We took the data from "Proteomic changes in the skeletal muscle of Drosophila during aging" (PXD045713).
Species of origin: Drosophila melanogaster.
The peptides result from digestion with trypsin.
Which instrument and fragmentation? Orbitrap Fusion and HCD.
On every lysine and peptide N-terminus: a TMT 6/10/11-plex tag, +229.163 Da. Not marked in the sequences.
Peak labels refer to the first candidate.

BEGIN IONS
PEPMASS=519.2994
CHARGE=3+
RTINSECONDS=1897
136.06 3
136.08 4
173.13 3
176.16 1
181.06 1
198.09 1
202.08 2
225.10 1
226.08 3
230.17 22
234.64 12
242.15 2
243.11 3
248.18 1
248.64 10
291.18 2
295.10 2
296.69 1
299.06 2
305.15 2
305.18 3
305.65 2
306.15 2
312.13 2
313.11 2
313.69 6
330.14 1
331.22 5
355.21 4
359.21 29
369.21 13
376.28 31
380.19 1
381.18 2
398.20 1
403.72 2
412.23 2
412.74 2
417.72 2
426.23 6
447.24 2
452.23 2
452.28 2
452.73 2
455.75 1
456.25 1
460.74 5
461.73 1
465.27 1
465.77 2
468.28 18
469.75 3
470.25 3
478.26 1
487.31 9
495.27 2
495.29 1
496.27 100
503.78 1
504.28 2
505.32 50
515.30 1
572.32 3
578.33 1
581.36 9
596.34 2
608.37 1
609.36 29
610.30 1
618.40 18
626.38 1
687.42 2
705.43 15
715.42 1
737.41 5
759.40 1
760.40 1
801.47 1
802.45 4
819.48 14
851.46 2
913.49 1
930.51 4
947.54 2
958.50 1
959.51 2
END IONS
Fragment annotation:
ion	m/z
y1 +K	376.28
y2 +E	505.32
y3 +L	618.40
y4 +S	705.43
y5 +N	819.48
y6 +Q	947.54
b1 +E	359.21
b2 +H	496.27
b2²⁺	248.64
b3 +I	609.36
b3²⁺	305.18
b4 +Q	737.41
b4²⁺	369.21
b5 +N	851.46
b5²⁺	426.23
b6²⁺ +S	469.75
y2-H2O	487.31
y4-H2O	687.42
y5-H2O	801.47
y5-NH3	802.45
y6-NH3	930.51
y6-H2O²⁺	465.27
b2-H2O	478.26
b5-NH3²⁺	417.72
b6-H2O²⁺	460.74
a1	331.22
a2	468.28
a3	581.36
internal-NS	202.08
internal-IQ	242.15
internal-QN	243.11
internal-QNS-H2O	312.13
internal-QNS	330.14
tag ion	230.17
b6²⁺ M+1	470.25
Proposed peptide: EHIQNSLEK
P(correct): 0.99
PTMs: only the fixed ones | Molecular formula: C62[13C]8H116N16[15N]2O21 | Theoretical neutral mass: 1554.8772 Da | Error: -0.5 ppm | Matched intensity: 80% | Bond coverage: 8 of 8 | Protein match: Probable elongation factor 1-delta (eEF1delta, Q9VL18) | Location: 48-56 | Precursor neutral mass: 1554.876 Da